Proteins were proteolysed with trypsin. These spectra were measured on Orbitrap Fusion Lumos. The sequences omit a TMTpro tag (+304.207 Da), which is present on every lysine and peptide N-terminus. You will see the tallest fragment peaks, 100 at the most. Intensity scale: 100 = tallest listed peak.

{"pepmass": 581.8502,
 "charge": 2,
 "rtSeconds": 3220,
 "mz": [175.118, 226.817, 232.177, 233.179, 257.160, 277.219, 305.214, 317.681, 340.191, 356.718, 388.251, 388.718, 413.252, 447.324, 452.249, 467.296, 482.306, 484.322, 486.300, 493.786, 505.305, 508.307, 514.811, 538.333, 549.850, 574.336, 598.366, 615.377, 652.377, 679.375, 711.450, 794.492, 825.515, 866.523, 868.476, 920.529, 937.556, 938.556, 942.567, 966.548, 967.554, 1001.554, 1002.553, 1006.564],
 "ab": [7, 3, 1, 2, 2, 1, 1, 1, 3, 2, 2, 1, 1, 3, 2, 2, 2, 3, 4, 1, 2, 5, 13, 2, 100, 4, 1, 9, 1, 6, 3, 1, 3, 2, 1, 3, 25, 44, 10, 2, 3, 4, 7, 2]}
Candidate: M(ox)LNPIVR
Probability correct: 90%
Mods: oxidation on M1; Elemental formula: C45[13C]7H92N12[15N]2O13S; Calculated mass: 1161.6865 Da; Precursor error: -0.5 ppm; Matched intensity: 47%; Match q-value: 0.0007; Stretches of unproven order: P4-V6
Peak identities: 175.118 (y1+), 257.160 (y2-NH3+), 305.214 (intact tag), 452.249 (b1+), 467.296 (y4-NH3+), 484.322 (y4+), 549.850 (prec-CH4SO++), 598.366 (y5+), 615.377 (b3-CH4SO+), 679.375 (b3+), 711.450 (y6+), 825.515 (b5-CH4SO+)